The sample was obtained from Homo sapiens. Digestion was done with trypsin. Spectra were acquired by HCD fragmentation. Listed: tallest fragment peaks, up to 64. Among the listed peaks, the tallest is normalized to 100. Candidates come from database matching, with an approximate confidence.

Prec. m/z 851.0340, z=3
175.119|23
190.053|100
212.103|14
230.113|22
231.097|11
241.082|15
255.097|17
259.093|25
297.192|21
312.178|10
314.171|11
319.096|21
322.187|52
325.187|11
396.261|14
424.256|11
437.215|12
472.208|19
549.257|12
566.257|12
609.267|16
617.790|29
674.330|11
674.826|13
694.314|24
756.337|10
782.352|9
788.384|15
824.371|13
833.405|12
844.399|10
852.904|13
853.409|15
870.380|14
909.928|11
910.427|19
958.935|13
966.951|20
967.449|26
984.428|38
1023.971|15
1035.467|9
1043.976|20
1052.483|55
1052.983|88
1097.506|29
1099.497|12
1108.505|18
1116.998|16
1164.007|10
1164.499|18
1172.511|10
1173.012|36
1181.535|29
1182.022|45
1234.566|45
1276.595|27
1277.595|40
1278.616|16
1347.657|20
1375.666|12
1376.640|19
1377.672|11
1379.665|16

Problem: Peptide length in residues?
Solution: Length: 20 residues.

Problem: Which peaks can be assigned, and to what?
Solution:
| m/z | ion |
|---|---|
| 190.053 | b1 |
| 1052.983 | y17++ 13C |
| 1052.483 | y17++ |
| 1234.566 | y9 |
| 984.428 | y7 |
| 1173.012 | y19-NH3++ |
| 1097.506 | y8 |
| 617.790 | y9++ |
| 967.449 | y15++ 13C |
| 259.093 | int EE |
| 175.119 | y1 |
| 319.096 | b2 |
| 966.951 | y15++ |
| 1043.976 | y17-NH3++ |
| 1347.657 | y10 |
| 472.208 | y3 |
| 910.427 | y14++ 13C |
| 255.097 | b2-CH4SO |
| 609.267 | y4 |
| 1116.998 | y18++ |
| 853.409 | y13++ 13C |
| 1023.971 | y16++ |
| 241.082 | int EE-H2O |
| 788.384 | y12++ |
| 870.380 | y6 |
| 674.826 | y10++ 13C |
| 852.904 | y13++ |
| 549.257 | y8++ |
| 231.097 | int EE-CO |
| 909.928 | y14++ |
| 674.330 | y10++ |
| 1172.511 | y19-H2O++ |
| 844.399 | y13-NH3++ |
| 756.337 | y5 |
| 312.178 | y2 |

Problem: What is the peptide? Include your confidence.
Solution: (+42.01)-M(+15.99)EEGNNNEEVIHLNNFHC(+57.02)HR
Confidence in the match: very strong
Alternative assignments: none in contention

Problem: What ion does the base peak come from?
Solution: The ion observed at m/z 190.053 is b1. It represents the first residue (M), charge 1+.

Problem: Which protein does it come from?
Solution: Putative protein RNF216-like (RNF216P1, Q6NUR6), residues 1 to 20; number of other genes with the same peptide: 1.